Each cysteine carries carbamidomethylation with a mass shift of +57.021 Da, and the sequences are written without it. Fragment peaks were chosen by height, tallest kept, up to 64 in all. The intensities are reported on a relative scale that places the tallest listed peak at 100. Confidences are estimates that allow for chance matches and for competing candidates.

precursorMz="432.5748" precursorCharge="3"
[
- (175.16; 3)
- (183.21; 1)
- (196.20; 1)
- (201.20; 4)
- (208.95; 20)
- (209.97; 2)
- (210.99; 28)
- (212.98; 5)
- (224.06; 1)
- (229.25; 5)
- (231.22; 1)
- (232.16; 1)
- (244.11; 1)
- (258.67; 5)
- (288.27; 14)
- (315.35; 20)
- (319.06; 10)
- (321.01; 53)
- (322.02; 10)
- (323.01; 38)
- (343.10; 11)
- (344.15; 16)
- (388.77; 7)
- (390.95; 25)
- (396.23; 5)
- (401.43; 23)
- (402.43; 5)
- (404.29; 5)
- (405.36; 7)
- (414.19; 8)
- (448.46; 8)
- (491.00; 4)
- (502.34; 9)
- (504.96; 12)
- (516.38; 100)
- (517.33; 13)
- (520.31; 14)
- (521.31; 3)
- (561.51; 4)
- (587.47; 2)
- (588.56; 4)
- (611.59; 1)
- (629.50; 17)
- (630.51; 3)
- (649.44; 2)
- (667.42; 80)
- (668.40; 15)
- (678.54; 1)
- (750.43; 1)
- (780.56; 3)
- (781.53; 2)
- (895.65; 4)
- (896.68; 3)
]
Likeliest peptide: REFSFLDILR
Match confidence: 99%
Mods: none
Calculated monoisotopic mass: 1294.7034 Da
Mass error: -0.6 ppm
Backbone bonds with an ion: 6 of 9
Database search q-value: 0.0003
Protein match: TBC1 domain family member 15 (TBC1D15, Q8TC07)
Taxon: Homo sapiens
Observed mass: 1294.703 Da
Fragment matches:
  516.38 y(4)
  667.42 b(5)
  390.95 b(6)^2
  401.43 y(3)
  315.35 y(5)^2
  629.50 y(5)
  668.40 b(5) M+1
  520.31 b(4)
  288.27 y(2)
  517.33 y(4) M+1
  504.96 b(8)^2
  502.34 b(4)-H2O
  448.46 b(7)^2
  405.36 a(3)
  388.77 y(6)^2
  402.43 y(3) M+1
  258.67 y(4)^2
  201.20 y(3)^2
  895.65 b(7)
  521.31 b(4) M+1
  630.51 y(5) M+1
  175.16 y(1)
  780.56 b(6)
  896.68 b(7) M+1

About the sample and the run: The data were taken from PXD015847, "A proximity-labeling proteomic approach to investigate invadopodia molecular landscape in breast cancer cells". Derived from Homo sapiens. Sample details: strain: MDA-MB-231; material: cells; extract: avidin pulldown of biotinylated proteins. The digesting enzyme was trypsin. The peptides were measured on LTQ Orbitrap Velos. Fragment tolerance: 0.5 m/z.